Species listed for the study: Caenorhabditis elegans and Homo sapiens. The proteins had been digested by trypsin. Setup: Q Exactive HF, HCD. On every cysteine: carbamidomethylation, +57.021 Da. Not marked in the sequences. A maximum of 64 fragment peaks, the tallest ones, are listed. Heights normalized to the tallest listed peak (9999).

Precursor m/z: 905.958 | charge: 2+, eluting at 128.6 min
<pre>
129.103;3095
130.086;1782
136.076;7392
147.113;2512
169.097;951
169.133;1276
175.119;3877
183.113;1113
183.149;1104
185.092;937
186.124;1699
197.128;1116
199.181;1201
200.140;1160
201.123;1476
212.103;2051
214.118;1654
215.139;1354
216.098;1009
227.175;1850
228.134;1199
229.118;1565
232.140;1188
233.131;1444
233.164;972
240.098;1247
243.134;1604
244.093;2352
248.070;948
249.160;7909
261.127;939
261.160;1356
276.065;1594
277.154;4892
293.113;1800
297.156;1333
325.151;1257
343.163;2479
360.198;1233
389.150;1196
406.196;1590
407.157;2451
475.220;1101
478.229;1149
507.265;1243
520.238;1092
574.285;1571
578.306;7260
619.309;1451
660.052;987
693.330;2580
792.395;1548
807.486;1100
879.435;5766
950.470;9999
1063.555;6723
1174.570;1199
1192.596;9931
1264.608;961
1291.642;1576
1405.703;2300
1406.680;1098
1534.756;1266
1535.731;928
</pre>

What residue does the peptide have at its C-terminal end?
Arginine, symbol R.

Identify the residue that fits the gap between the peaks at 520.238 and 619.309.
Observed 99.071, residue mass 99.068, matched to valine (V).

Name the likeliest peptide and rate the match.
* LYENVEIASVDAFQGR [99%]

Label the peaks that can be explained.
136.076 -> imm. Y | 175.119 -> y1 | 186.124 -> internal NV-CO | 201.123 -> internal VE-CO | 214.118 -> internal NV | 215.139 -> internal EI-CO | 216.098 -> internal EN-CO | 229.118 -> internal VE | 232.140 -> y2 | 243.134 -> internal EI | 244.093 -> internal EN | 249.160 -> a2 | 277.154 -> b2 | 293.113 -> internal YE | 325.151 -> internal ENV-H2O | 343.163 -> internal ENV | 360.198 -> y3 | 406.196 -> b3 | 407.157 -> internal YEN | 507.265 -> y4 | 520.238 -> b4 | 578.306 -> y5 | 619.309 -> b5 | 693.330 -> y6 | 792.395 -> y7 | 879.435 -> y8 | 950.470 -> y9 | 1063.555 -> y10 | 1174.570 -> y11-H2O | 1192.596 -> y11 | 1291.642 -> y12 | 1405.703 -> y13 | 1534.756 -> y14

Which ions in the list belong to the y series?
y1, y2, y3, y4, y5, y6, y7, y8, y9, y10, y11, y12, y13 and y14.

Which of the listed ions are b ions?
b2, b3, b4 and b5.

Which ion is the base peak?
m/z 950.470 = y9; the last 9 residues (ASVDAFQGR), charge 1+.

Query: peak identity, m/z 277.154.
m/z 277.154 is identified as b2, representing the first 2 residues (LY), charge 1+.